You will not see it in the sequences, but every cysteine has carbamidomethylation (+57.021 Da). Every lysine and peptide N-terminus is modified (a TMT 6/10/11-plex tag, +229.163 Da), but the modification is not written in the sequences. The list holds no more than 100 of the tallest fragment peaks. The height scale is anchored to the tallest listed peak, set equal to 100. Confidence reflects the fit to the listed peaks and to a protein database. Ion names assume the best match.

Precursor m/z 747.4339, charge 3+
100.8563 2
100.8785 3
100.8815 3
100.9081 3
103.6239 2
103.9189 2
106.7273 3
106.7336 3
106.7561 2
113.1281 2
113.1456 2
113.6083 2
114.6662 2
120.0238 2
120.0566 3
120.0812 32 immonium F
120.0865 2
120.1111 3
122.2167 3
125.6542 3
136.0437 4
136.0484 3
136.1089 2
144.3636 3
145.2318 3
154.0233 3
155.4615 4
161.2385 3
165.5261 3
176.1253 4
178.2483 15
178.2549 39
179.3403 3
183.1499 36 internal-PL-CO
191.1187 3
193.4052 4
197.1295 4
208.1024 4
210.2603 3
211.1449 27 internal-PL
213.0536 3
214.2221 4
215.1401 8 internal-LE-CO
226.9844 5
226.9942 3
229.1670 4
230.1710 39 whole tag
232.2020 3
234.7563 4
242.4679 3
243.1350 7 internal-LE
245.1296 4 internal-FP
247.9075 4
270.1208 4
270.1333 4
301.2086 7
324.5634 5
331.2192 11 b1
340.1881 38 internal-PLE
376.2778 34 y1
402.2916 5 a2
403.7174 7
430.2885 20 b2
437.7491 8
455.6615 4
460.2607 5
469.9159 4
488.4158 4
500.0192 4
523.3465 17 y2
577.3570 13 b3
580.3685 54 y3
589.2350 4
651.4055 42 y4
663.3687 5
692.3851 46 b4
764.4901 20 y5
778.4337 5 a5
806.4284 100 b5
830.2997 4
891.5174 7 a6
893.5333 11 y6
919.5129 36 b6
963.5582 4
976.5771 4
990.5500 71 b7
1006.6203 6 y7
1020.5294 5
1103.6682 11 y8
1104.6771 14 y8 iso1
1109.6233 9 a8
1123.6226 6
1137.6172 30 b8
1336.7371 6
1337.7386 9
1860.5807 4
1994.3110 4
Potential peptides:
1) TVFDNIAFPLEIAGFK [99%]
Chemical formula: C102[13C]8H168N20[15N]2O27
Monoisotopic mass: 2239.2658 Da
Protein: Methionine import ATP-binding protein MetN (metN, Q24QI5)
Location: 98-113
Neutral mass: 2239.280 Da
Order not shown by the fragments: none

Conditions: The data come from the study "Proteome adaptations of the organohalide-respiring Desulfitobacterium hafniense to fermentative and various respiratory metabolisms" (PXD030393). In terms of species, the sample is from Desulfitobacterium hafniense DCB-2. Protein cleavage by trypsin. Fragmentation by HCD; spectra measured on Orbitrap Fusion Lumos.